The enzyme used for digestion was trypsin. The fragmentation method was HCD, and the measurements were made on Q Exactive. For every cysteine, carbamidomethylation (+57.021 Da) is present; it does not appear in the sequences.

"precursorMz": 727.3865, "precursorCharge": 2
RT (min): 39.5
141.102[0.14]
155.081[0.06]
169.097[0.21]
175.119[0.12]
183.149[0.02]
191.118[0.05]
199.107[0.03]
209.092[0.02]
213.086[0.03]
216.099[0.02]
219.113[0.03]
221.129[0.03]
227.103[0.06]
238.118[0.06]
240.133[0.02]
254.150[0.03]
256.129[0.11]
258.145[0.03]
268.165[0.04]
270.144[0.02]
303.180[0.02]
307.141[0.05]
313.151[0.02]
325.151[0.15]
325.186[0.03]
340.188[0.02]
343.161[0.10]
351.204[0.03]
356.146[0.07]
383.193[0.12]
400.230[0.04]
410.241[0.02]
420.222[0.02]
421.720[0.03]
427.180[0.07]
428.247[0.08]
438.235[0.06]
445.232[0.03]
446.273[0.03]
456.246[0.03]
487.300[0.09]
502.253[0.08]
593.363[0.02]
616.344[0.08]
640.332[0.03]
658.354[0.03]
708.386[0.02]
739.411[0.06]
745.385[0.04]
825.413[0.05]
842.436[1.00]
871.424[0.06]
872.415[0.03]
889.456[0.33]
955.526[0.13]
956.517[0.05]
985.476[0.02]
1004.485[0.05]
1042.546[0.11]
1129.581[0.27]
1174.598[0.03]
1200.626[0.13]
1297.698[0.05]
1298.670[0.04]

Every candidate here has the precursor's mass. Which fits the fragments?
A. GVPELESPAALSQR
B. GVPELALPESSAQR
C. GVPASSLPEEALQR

Candidate C. Count of matched b and y ions: 6 for A, 6 for B and 14 for C.

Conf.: very high
Labelled peaks: 141.102 int PA-CO, 169.097 int PA, 175.119 y1, 199.107 int PE-CO, 209.092 int PE-H2O, 227.103 int PE, 238.118 int PAS-H2O, 254.150 b3, 256.129 int PAS, 268.165 int VPA, 303.180 y2, 325.186 b4, 340.188 int LPE, 343.161 int PASS, 356.146 int PEE, 421.720 y7²⁺, 427.180 int PEEA, 456.246 int PASSL, 487.300 y4, 616.344 y5, 640.332 y12-H2O²⁺, 745.385 y6, 825.413 y7-NH3, 842.436 y7, 955.526 y8, 1042.546 y9, 1129.581 y10, 1200.626 y11, 1297.698 y12